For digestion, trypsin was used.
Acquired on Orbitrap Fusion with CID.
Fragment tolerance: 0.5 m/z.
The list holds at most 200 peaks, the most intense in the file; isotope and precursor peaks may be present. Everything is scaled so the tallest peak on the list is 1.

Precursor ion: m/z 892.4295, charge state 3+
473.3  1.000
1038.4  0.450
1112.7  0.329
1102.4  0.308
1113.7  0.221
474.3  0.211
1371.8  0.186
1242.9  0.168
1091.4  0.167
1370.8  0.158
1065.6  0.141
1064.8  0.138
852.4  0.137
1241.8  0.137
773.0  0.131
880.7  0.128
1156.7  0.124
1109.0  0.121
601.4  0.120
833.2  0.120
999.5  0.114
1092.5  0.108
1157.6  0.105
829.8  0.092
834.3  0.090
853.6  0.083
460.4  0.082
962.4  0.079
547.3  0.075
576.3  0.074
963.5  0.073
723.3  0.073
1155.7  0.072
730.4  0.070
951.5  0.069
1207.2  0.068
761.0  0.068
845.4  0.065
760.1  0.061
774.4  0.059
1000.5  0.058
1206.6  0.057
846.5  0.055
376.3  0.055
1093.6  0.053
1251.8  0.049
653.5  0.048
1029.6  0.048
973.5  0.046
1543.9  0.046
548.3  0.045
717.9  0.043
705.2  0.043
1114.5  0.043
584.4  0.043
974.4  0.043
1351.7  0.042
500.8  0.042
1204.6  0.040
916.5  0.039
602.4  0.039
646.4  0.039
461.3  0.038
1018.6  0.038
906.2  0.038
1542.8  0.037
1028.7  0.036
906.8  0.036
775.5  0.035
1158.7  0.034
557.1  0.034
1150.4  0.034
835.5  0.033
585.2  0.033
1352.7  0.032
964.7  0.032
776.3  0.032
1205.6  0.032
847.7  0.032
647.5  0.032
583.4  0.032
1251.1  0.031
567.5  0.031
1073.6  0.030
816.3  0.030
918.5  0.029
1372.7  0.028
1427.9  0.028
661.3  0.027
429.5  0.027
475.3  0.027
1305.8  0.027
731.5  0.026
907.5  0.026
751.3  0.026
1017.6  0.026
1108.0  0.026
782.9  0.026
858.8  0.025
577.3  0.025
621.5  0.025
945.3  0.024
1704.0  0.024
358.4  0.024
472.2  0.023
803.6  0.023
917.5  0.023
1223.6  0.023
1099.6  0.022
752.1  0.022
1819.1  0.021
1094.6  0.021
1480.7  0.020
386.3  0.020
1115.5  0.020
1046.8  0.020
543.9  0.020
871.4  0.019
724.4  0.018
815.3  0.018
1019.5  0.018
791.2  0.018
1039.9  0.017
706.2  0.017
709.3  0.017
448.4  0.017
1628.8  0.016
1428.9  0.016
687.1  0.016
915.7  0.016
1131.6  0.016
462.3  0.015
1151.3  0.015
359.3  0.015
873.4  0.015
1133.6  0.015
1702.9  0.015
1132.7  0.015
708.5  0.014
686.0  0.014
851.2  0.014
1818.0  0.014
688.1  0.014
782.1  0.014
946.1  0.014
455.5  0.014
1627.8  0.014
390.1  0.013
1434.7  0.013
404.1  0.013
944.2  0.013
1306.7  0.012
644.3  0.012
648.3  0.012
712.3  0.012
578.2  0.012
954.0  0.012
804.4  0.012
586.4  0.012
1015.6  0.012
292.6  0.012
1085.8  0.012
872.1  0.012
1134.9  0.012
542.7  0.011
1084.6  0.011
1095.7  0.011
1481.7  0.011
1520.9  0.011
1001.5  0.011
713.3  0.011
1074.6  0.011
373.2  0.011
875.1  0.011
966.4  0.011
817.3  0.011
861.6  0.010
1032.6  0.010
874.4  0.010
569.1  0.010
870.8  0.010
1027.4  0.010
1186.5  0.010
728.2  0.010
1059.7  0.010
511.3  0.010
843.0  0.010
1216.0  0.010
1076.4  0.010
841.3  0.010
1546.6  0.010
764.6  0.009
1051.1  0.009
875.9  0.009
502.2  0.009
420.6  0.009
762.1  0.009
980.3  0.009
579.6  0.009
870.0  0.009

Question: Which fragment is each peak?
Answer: 376.3 (y1); 473.3 (y2); 601.4 (y3); 730.4 (y4); 653.5 (y9++); 717.9 (y10++); 576.3 (b3); 723.3 (b4); 852.4 (b5); 999.5 (b6); 1112.7 (b7); 1241.8 (b8); 1370.8 (b9); 1542.8 (b11); 1038.4 (b15++); 1102.4 (b16++); 584.4 (y3-NH3); 829.8 (y12-H2O++); 1223.6 (b8-H2O); 474.3 (y2 13C); 577.3 (b3 13C); 602.4 (y3 13C); 724.4 (b4 13C); 731.5 (y4 13C); 853.6 (b5 13C); 1000.5 (b6 13C); 1113.7 (b7 13C)

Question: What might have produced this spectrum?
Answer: [+229.1629]-QAFFEFIEEGDC[+57.0215]DQEQPK[+229.1629]
Est. probability: 99%